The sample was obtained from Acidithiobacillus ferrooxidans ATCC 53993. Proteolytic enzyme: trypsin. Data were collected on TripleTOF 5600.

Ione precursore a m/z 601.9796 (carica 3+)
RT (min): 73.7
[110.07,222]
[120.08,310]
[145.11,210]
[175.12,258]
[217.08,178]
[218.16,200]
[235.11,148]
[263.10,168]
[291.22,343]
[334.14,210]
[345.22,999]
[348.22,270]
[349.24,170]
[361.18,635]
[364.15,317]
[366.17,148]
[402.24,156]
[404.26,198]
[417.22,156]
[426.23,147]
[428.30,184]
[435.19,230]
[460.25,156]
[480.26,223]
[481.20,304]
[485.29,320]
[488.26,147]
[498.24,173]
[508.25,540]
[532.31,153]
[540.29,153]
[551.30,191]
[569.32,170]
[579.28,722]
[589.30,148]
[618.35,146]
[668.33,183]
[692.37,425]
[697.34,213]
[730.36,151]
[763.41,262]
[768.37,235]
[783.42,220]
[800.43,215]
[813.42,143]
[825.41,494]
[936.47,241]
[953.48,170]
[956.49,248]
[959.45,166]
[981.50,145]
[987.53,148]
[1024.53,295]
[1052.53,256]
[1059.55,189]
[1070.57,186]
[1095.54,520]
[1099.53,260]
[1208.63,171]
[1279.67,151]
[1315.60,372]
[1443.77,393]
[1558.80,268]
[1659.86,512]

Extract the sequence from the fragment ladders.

For the precursor at m/z 601.9796 in charge state 3+, the neutral mass is 1802.917 Da.

For the y series, read from the C-terminus and start from water plus a proton (19.018):
y1 175.12: +156.10 = R
y3 345.22: +170.10 = a gap that could be A + V, or G + L/I
y4 460.25: +115.03 = D
y5 589.30: +129.05 = E
y? 1443.77: +854.47 = residues left unassigned
y? 1558.80: +115.03 = D
Mass difference, last y ion to MH+: 245.12 = T with the terminal +144.10

From a start of one proton (1.007), the b ions read from the N-terminal end:
b2 361.18: +360.17 = a gap that could be D + T, or E + S, after taking off the terminal +144.10
b3 508.25: +147.07 = F
b4 579.28: +71.03 = A
b5 692.37: +113.09 = L/I
b6 763.41: +71.04 = A
b? 1059.55: +296.14 = residues left unassigned

Between the cleavages of b 1059.55 and y 589.30, by the precursor mass: 156.08 = R

What the steps support is (+144.10)-TDFALA[296.14 Da]RED[170.10 Da]R; they leave the rest open. L is written for L/I.

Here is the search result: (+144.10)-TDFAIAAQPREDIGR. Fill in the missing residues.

296.14: AQP, 296.148 by calculation
170.10: IG, 170.106 by calculation
Total: 1802.940 Da calculated, 1802.917 Da from the precursor.

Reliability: very strong
Ion assignments: y3 (345.22); b4 (579.28); b2 (361.18); b3 (508.25); y10-NH3 (1095.54); y7-NH3 (825.41); b5 (692.37); y13 (1443.77); imm. F (120.08); y9-NH3 (1024.53); y14 (1558.80); b6 (763.41); y1 (175.12); a3 (480.26); a1 (218.16); b9 (1059.55); internal-PREDIG (668.33); y11-NH3 (1208.63); y8-NH3 (953.48); internal-DF (263.10); y4 (460.25); b12^2 (730.36); y12-NH3 (1279.67); y5 (589.30)